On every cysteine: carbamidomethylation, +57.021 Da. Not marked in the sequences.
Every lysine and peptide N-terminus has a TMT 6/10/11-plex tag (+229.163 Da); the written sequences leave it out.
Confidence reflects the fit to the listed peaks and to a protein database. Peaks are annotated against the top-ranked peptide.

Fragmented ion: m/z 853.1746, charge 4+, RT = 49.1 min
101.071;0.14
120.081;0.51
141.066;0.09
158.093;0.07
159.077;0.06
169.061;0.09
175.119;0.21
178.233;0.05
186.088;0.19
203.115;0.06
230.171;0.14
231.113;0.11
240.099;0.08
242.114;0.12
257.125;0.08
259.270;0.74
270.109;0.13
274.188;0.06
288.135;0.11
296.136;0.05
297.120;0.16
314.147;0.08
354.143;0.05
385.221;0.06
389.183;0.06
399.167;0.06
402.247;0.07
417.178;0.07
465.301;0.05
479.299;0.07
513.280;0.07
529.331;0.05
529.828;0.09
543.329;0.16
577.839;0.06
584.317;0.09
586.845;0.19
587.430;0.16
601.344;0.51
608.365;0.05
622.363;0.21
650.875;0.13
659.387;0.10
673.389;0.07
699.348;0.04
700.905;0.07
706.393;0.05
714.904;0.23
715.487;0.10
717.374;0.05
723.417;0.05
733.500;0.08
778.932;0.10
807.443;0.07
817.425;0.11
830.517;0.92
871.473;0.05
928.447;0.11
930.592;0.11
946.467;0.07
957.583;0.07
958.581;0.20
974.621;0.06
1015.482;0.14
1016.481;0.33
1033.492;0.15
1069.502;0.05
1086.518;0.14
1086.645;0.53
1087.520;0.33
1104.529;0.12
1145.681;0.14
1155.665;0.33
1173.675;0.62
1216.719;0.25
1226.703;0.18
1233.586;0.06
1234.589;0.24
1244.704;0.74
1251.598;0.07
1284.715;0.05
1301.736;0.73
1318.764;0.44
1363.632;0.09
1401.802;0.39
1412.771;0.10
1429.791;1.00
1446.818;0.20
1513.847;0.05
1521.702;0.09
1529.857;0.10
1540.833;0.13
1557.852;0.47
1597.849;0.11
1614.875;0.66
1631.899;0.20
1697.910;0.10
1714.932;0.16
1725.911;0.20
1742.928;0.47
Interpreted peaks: no assignments
Candidates, best first: unassigned

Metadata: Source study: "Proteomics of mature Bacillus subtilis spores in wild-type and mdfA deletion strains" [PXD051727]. The sample derives from Bacillus subtilis PY79. Sample details: strain: PY79; material: mature spores; extract: high pH reversed-phase peptide fraction; fraction: 3. The digest was prepared with trypsin. The data come from Orbitrap Fusion.